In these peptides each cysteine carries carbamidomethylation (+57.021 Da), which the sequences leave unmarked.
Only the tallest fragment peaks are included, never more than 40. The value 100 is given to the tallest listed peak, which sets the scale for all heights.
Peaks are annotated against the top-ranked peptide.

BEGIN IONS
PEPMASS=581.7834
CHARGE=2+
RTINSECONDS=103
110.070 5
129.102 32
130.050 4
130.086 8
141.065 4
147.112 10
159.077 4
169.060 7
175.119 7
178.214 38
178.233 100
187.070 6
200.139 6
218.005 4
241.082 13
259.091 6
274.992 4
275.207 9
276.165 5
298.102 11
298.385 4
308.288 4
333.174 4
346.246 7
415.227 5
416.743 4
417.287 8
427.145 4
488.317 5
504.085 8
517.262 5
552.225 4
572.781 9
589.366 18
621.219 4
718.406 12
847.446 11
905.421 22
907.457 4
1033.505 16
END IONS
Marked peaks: y1+ (147.112), y2+ (275.207), y3+ (346.246), y4+ (417.287), y5+ (488.317), y6+ (589.366), y7+ (718.406), y8+ (847.446), y10+ (1033.505), y10++ (517.262), b2+ (187.070), y1-H2O+ (129.102), y1-NH3+ (130.086), y8-H2O++ (415.227), b2-H2O+ (169.060), b3-H2O+ (298.102), b4-H2O+ (427.145), a2+ (159.077), precursor-H2O++ (572.781)
Possible identities:
- EGEEETAAAKK, near certain, 99%
Modifications: none | Precursor error: +0.8 ppm | Intensity explained: 42% | Bonds covered: 10 of 10 | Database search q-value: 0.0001 | Precursor neutral mass: 1161.552 Da | Order not shown by the fragments: none

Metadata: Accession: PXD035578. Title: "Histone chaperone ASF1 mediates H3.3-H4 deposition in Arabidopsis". Sample: Arabidopsis thaliana. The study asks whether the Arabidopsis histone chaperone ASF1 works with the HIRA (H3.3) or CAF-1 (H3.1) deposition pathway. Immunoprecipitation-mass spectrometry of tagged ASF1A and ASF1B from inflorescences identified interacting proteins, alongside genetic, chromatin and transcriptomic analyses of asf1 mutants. Digestion was done with trypsin. Which fragmentation method? HCD.